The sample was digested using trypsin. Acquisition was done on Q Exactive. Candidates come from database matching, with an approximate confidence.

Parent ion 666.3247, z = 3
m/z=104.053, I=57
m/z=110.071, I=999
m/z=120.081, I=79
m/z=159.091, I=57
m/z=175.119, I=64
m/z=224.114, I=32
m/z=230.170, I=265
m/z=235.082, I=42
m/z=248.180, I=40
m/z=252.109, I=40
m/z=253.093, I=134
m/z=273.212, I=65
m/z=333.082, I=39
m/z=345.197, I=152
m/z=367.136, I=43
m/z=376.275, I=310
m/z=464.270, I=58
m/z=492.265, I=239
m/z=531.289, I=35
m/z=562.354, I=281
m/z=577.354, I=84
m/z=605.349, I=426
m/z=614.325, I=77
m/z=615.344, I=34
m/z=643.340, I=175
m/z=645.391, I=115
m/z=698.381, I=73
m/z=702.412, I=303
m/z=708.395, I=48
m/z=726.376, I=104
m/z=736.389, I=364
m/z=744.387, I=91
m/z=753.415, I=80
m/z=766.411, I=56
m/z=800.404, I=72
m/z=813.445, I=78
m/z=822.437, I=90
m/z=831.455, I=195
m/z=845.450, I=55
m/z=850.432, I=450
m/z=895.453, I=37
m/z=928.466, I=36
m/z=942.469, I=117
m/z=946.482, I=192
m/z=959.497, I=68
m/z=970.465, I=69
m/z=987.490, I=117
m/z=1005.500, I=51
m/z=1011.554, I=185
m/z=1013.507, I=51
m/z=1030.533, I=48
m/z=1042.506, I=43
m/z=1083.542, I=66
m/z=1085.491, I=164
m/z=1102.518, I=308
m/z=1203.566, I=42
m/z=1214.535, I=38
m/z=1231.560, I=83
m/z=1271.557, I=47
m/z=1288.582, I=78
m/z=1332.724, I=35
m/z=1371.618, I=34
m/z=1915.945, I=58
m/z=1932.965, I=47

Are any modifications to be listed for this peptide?
Modified: yes (a TMT 6/10/11-plex tag on the N-terminus, oxidation on M10 and a TMT 6/10/11-plex tag on K12).

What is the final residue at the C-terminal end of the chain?
Lysine, symbol K.

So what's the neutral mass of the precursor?
The m/z less the proton mass (1.00728), all multiplied by 3, is 1995.952 Da.

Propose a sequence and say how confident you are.
1) (tmt)-DFLMNHDEGM(ox)WK(tmt) (99%)

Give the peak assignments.
376.275 -> y(1), 562.354 -> y(2), 766.411 -> y(4), 895.453 -> y(5), 345.197 -> b(1), 492.265 -> b(2), 605.349 -> b(3), 736.389 -> b(4), 850.432 -> b(5), 987.490 -> b(6), 1102.518 -> b(7), 1231.560 -> b(8), 1288.582 -> b(9), 645.391 -> y(3)-CH4SO, 702.412 -> y(4)-CH4SO, 831.455 -> y(5)-CH4SO, 946.482 -> y(6)-CH4SO, 1083.542 -> y(7)-CH4SO, 970.465 -> b(6)-NH3, 1085.491 -> b(7)-NH3, 1214.535 -> b(8)-NH3, 1271.557 -> b(9)-NH3, 1371.618 -> b(10)-CH4SO, 464.270 -> a(2), 577.354 -> a(3), 708.395 -> a(4), 822.437 -> a(5), 959.497 -> a(6), 1203.566 -> a(8), 224.114 -> internal-NH-CO, 252.109 -> internal-NH, 253.093 -> internal-HD, 367.136 -> internal-NHD, 104.053 -> imm. M, 110.071 -> imm. H, 120.081 -> imm. F, 159.091 -> imm. W, 230.170 -> intact tag

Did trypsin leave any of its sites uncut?
No missed sites.

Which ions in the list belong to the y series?
y1, y2, y4 and y5.